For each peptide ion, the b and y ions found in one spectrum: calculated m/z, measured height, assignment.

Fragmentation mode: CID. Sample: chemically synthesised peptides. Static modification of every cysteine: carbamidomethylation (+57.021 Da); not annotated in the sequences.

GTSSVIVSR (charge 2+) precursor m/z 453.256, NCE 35
[159.076,3] <b2>
[175.119,3] <y1>
[237.655,1] <y4^2+>
[246.108,1] <b3>
[262.151,1] <y2>
[287.190,1] <y5^2+>
[333.140,3] <b4>
[361.219,27] <y3>
[432.209,35] <b5>
[474.303,100] <y4>
[545.293,12] <b6>
[573.372,14] <y5>
[644.361,11] <b7>
[660.404,9] <y6>
[731.393,4] <b8>
[747.436,18] <y7>
[848.484,1] <y8>

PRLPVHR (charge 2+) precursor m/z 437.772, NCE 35
[175.119,62] <y1>
[232.653,1] <b4^2+>
[254.161,34] <b2>
[282.187,1] <b5^2+>
[311.195,1] <y5^2+>
[312.178,5] <y2>
[350.716,26] <b6^2+>
[367.245,8] <b3>
[389.246,13] <y6^2+>
[411.246,5] <y3>
[464.298,2] <b4>
[508.299,42] <y4>
[563.366,26] <b5>
[621.383,61] <y5>
[700.425,100] <b6>
[777.484,1] <y6>

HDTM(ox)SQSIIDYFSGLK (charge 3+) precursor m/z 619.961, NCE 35
[251.092,1] <b4^2+>
[253.093,1] <b2>
[260.197,10] <y2>
[276.163,9] <y5^2+>
[317.218,14] <y3>
[354.141,4] <b3>
[358.637,14] <b6^2+>
[402.153,11] <b7^2+>
[404.250,27] <y4>
[415.208,26] <y7^2+>
[458.695,44] <b8^2+>
[501.176,19] <b4>
[515.237,47] <b9^2+>
[528.292,32] <y9^2+>
[551.319,23] <y5>
[572.751,37] <b10^2+>
[588.208,16] <b5>
[635.838,6] <y11^2+>
[654.282,19] <b11^2+>
[679.354,16] <y12^2+>
[714.382,32] <y6>
[716.267,12] <b6>
[727.816,33] <b12^2+>
[771.332,24] <b13^2+>
[799.843,30] <b14^2+>
[803.299,20] <b7>
[803.395,20] <y14^2+>
[829.409,86] <y7>
[856.385,90] <b15^2+>
[916.383,27] <b8>
[942.493,100] <y8>
[1029.467,3] <b9>
[1055.577,3] <y9>
[1142.609,12] <y10>
[1144.494,4] <b10>

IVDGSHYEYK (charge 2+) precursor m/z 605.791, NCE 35
[213.160,8] <b2>
[305.153,1] <b6^2+>
[310.176,35] <y2>
[328.187,6] <b3>
[370.174,1] <y5^2+>
[385.208,1] <b4>
[413.690,1] <y6^2+>
[439.219,3] <y3>
[442.201,11] <y7^2+>
[451.206,1] <b8^2+>
[472.240,1] <b5>
[499.714,65] <y8^2+>
[549.249,34] <y9^2+>
[602.282,1] <y4>
[609.299,1] <b6>
[739.341,11] <y5>
[772.362,6] <b7>
[826.373,6] <y6>
[883.394,29] <y7>
[901.405,58] <b8>
[998.421,100] <y8>
[1064.468,11] <b9>
[1097.490,5] <y9>

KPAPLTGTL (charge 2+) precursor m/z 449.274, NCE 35
[132.102,13] <y1>
[226.155,31] <b2>
[233.150,17] <y2>
[254.168,2] <b5^2+>
[290.171,13] <y3>
[297.192,43] <b3>
[304.692,1] <b6^2+>
[333.203,1] <b7^2+>
[383.727,86] <b8^2+>
[391.219,21] <y4>
[394.245,3] <b4>
[504.303,2] <y5>
[507.329,46] <b5>
[601.356,49] <y6>
[608.377,47] <b6>
[665.398,28] <b7>
[672.393,31] <y7>
[766.446,100] <b8>
[769.445,1] <y8>

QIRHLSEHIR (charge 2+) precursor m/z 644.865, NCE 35
[288.203,9] <y2>
[321.172,3] <y5^2+>
[368.217,3] <b6^2+>
[398.251,7] <b3>
[425.262,30] <y3>
[432.738,8] <b7^2+>
[446.243,8] <y7^2+>
[501.267,26] <b8^2+>
[524.294,22] <y8^2+>
[535.310,20] <b4>
[554.305,23] <y4>
[557.809,23] <b9^2+>
[580.836,100] <y9^2+>
[641.337,5] <y5>
[648.394,5] <b5>
[735.426,5] <b6>
[754.421,12] <y6>
[864.469,22] <b7>
[891.480,19] <y7>
[1001.528,9] <b8>
[1047.581,4] <y8>
[1114.612,27] <b9>
[1160.665,5] <y9>

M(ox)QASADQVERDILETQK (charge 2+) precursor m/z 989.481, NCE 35
[347.138,7] <b3>
[376.219,39] <y3>
[434.170,3] <b4>
[505.208,28] <b5>
[505.262,28] <y4>
[566.304,3] <y9^2+>
[566.756,2] <b10^2+>
[618.346,39] <y5>
[620.234,29] <b6>
[624.270,15] <b11^2+>
[679.867,22] <y11^2+>
[680.812,15] <b12^2+>
[731.430,57] <y6>
[737.354,7] <b13^2+>
[737.381,7] <y12^2+>
[748.293,8] <b7>
[772.899,5] <y13^2+>
[801.875,18] <b14^2+>
[816.415,14] <y14^2+>
[846.457,13] <y7>
[847.361,10] <b8>
[851.934,29] <y15^2+>
[852.399,18] <b15^2+>
[915.963,13] <y16^2+>
[916.428,26] <b16^2+>
[976.404,14] <b9>
[1002.558,29] <y8>
[1131.600,21] <y9>
[1132.505,17] <b10>
[1230.669,16] <y10>
[1247.532,56] <b11>
[1358.727,100] <y11>
[1360.616,52] <b12>
[1473.700,89] <b13>
[1473.754,89] <y12>
[1544.792,7] <y13>
[1602.743,93] <b14>
[1631.823,11] <y14>
[1702.861,7] <y15>
[1703.791,29] <b15>
[1830.919,1] <y16>
[1831.849,4] <b16>

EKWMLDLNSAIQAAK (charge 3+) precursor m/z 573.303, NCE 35
[209.126,1] <y4^2+>
[218.150,6] <y2>
[258.145,4] <b2>
[265.668,6] <y5^2+>
[288.136,1] <b4^2+>
[289.187,14] <y3>
[301.187,5] <y6^2+>
[344.678,15] <b5^2+>
[344.703,15] <y7^2+>
[401.725,27] <y8^2+>
[402.191,27] <b6^2+>
[417.246,31] <y4>
[444.224,8] <b3>
[458.267,40] <y9^2+>
[458.733,40] <b7^2+>
[515.755,49] <b8^2+>
[515.780,49] <y10^2+>
[530.330,100] <y5>
[559.271,31] <b9^2+>
[575.265,1] <b4>
[594.790,27] <b10^2+>
[601.367,52] <y6>
[637.842,8] <y12^2+>
[651.332,10] <b11^2+>
[688.349,66] <b5>
[688.399,66] <y7>
[715.361,12] <b12^2+>
[730.882,13] <y13^2+>
[750.879,11] <b13^2+>
[786.398,39] <b14^2+>
[794.929,4] <y14^2+>
[802.442,41] <y8>
[803.376,40] <b6>
[915.526,4] <y9>
[916.460,11] <b7>
[1030.503,8] <b8>
[1030.553,8] <y10>
[1117.535,1] <b9>
[1143.637,1] <y11>
[1188.572,2] <b10>
[1274.677,1] <y12>
[1301.656,1] <b11>
[1429.714,1] <b12>

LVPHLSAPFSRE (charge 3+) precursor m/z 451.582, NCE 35
[148.060,1] <y1>
[213.160,8] <b2>
[224.139,1] <b4^2+>
[269.635,1] <y4^2+>
[280.681,1] <b5^2+>
[304.162,1] <y2>
[310.213,1] <b3>
[318.161,20] <y5^2+>
[324.197,1] <b6^2+>
[353.680,1] <y6^2+>
[359.716,2] <b7^2+>
[391.194,1] <y3>
[397.196,1] <y7^2+>
[408.242,1] <b8^2+>
[453.738,1] <y8^2+>
[481.777,1] <b9^2+>
[522.267,1] <y9^2+>
[525.293,1] <b10^2+>
[538.262,2] <y4>
[560.355,1] <b5>
[570.793,100] <y10^2+>
[603.343,1] <b11^2+>
[620.328,1] <y11^2+>
[635.315,4] <y5>
[647.388,1] <b6>
[706.352,1] <y6>
[718.425,6] <b7>
[793.384,1] <y7>
[815.477,1] <b8>
[906.468,1] <y8>

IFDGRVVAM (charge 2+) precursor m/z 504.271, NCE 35
[150.058,9] <y1>
[221.095,29] <y2>
[261.160,29] <b2>
[288.170,1] <y5^2+>
[295.158,1] <b5^2+>
[320.164,3] <y3>
[344.692,1] <b6^2+>
[374.195,1] <y7^2+>
[376.187,8] <b3>
[394.227,5] <b7^2+>
[419.232,2] <y4>
[429.745,22] <b8^2+>
[433.208,1] <b4>
[447.729,5] <y8^2+>
[575.333,1] <y5>
[589.309,3] <b5>
[632.355,12] <y6>
[688.378,8] <b6>
[747.382,100] <y7>
[787.446,61] <b7>
[858.483,37] <b8>
[894.450,12] <y8>

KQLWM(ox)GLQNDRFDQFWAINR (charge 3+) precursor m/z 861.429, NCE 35
[257.161,3] <b2>
[289.162,6] <y2>
[330.185,4] <y5^2+>
[352.183,7] <b5^2+>
[370.245,8] <b3>
[402.246,6] <y3>
[437.236,1] <b7^2+>
[473.283,13] <y4>
[501.266,4] <b8^2+>
[525.262,3] <y8^2+>
[556.324,10] <b4>
[558.287,7] <b9^2+>
[659.362,18] <y5>
[676.847,69] <y10^2+>
[693.851,9] <b11^2+>
[703.360,11] <b5>
[734.360,25] <y11^2+>
[760.381,19] <b6>
[767.385,23] <b12^2+>
[791.381,41] <y12^2+>
[806.431,18] <y6>
[824.899,51] <b13^2+>
[855.411,4] <y13^2+>
[888.928,4] <b14^2+>
[911.953,10] <y14^2+>
[934.489,73] <y7>
[940.464,100] <y15^2+>
[962.462,15] <b15^2+>
[1001.524,12] <b8>
[1013.981,29] <y16^2+>
[1049.516,9] <y8>
[1055.502,7] <b16^2+>
[1107.021,81] <y17^2+>
[1115.567,9] <b9>
[1147.562,14] <b18^2+>
[1196.585,47] <y9>
[1204.584,16] <b19^2+>
[1230.594,16] <b10>
[1352.686,7] <y10>
[1467.713,1] <y11>
[1533.763,1] <b12>
[1648.790,1] <b13>
[1776.849,1] <b14>
[1923.917,1] <b15>

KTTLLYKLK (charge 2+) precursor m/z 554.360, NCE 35
[230.150,7] <b2>
[260.197,14] <y2>
[276.181,1] <y4^2+>
[279.186,1] <b5^2+>
[331.198,1] <b3>
[332.723,1] <y5^2+>
[388.292,10] <y3>
[389.265,4] <y6^2+>
[424.766,1] <b7^2+>
[439.789,2] <y7^2+>
[444.282,5] <b4>
[481.308,20] <b8^2+>
[490.313,41] <y8^2+>
[557.366,1] <b5>
[664.439,28] <y5>
[720.429,12] <b6>
[777.523,18] <y6>
[848.524,18] <b7>
[878.571,56] <y7>
[961.608,53] <b8>
[979.619,100] <y8>